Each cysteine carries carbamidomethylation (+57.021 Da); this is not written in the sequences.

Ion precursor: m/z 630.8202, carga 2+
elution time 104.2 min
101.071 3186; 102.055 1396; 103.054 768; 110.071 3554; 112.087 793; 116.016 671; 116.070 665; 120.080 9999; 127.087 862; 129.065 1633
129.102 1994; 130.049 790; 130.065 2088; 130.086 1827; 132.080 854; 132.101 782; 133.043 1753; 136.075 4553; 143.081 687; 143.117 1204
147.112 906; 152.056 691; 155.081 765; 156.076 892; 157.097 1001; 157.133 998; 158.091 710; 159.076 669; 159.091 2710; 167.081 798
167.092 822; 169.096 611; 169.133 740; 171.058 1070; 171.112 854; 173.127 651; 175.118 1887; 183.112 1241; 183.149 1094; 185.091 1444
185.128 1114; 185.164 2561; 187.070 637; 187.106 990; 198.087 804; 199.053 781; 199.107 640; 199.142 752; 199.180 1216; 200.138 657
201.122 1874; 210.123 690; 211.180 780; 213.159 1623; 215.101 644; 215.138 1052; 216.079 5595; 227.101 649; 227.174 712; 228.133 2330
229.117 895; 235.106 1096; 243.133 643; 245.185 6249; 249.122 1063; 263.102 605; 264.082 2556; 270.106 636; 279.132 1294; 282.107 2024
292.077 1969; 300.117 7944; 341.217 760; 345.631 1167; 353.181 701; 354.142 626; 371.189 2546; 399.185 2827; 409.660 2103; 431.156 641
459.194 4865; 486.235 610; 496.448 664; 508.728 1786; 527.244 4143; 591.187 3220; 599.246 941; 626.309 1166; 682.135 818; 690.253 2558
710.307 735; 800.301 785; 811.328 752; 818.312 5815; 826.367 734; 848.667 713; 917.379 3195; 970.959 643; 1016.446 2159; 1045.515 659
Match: CMPSDVQVVLL, 99%
Modified residues: only the fixed ones; Formula: C54H93N13O17S2; Monoisotopic mass: 1259.6254 Da; Precursor error: +0.4 ppm; Share of listed intensity explained: 22%; Cleavages seen: 7 of 10; Measured neutral mass: 1259.626 Da; Cleavage: one end was not made by the enzyme; Stretches of unproven order: C1-M2, P3-D5
Assignments: immonium Q (101.071) | y1+ (132.101) | a1+ (133.043) | y2-H2O+ (227.174) | y2+ (245.185) | a2+ (264.082) | b2+ (292.077) | b5+ (591.187) | b6+ (690.253) | b7-H2O+ (800.301) | b7+ (818.312) | b8+ (917.379) | b9+ (1016.446)

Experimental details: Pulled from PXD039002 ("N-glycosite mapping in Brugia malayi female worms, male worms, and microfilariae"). Sample organism: Brugia malayi. Digestion enzyme: trypsin. The instrument was Q Exactive, and the fragmentation method was HCD.